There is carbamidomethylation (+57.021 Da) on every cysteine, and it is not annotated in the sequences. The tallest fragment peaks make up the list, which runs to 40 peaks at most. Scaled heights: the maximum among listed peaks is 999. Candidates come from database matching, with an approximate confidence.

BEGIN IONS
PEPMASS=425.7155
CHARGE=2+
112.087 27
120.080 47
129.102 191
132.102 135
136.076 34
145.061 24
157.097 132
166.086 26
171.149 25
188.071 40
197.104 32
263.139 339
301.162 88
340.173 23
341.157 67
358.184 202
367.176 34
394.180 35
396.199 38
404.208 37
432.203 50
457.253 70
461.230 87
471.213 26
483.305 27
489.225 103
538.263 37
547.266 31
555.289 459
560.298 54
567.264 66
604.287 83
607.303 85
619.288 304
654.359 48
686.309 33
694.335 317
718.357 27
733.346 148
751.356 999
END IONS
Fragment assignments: 166.086: y1 +F, 263.139: y2 +P, 394.180: y3 +M, 607.303: y5 +GR, 694.335: y6 +S, 751.356: y7 +G, 157.097: b2 +VG, 457.253: b5 +SGR, 733.346: y7-H2O, 367.176: y7-H2O^2, 129.102: a2, 145.061: internal-GS, 301.162: internal-SGR, 358.184: internal-GSGR, 432.203: internal-SGRM, 112.087: R-NH3 immonium, 120.080: F immonium
Likeliest peptide: VGSGRMPF
Est. probability: 99%
Precursor mass error: -0.3 ppm
Backbone bonds with an ion: 6 of 7
Source protein: Acyl-CoA dehydrogenase family member 9, mitochondrial (acdh-13, H2KYN3)
Organism: Caenorhabditis elegans
Neutral mass: 849.416 Da
Residues whose order the peaks leave open: G4-R5

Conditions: Organism: Caenorhabditis elegans. Conditions of this sample: strain: syp-4::ha(ie29); gfp::cosa-1(meIs8); genotype: HA-tagged SYP-4, GFP-tagged COSA-1; material: meiotic nuclei from germline; time: young adult (48 hours after L1); medium: peptone-enriched nematode growth medium with E. coli OP50; treatment: bait: anti-HA antibody (SYP-4::HA); extract: anti-HA immunoprecipitation, in-gel digestion. Peptides were generated by digestion with chymotrypsin.